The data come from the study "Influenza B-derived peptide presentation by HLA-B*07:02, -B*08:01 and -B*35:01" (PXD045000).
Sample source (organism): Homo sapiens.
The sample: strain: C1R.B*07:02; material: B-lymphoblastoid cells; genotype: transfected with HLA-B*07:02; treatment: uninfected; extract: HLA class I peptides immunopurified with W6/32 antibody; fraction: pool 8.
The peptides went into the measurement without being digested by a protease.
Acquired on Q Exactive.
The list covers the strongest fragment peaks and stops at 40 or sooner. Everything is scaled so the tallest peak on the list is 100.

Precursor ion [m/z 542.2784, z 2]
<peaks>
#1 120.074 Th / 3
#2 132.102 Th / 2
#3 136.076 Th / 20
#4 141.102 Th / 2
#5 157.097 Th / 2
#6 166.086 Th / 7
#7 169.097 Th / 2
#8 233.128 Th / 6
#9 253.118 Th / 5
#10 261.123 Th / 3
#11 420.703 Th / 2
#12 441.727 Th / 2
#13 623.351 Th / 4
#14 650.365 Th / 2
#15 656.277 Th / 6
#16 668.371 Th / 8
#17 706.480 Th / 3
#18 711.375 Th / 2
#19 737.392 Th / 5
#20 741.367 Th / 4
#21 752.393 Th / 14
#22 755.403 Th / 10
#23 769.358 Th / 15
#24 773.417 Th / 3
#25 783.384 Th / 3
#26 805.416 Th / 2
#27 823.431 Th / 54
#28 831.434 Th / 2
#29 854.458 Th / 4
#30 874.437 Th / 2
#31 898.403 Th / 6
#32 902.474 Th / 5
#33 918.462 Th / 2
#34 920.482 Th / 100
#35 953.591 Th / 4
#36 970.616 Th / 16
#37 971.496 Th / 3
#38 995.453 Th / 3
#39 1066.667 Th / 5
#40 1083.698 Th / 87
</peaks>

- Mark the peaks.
  166.086: y1, 253.118: y2, 623.351: y5, 752.393: y6, 823.431: y7, 920.482: y8, 261.123: b2, 831.434: b7, 918.462: b8, 805.416: y7-H2O, 902.474: y8-H2O, 233.128: a2, 141.102: int(PA-CO), 169.097: int(PA), 668.371: int(PAERLT), 136.076: imm. Y

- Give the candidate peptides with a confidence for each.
  YPAERLTSF
Posterior probability: 0.99

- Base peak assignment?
  m/z 920.482 represents y8, namely the last 8 residues (PAERLTSF), charge 1+.

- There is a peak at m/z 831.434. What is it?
  At m/z 831.434: b7, corresponding to the first 7 residues (YPAERLT), charge 1+.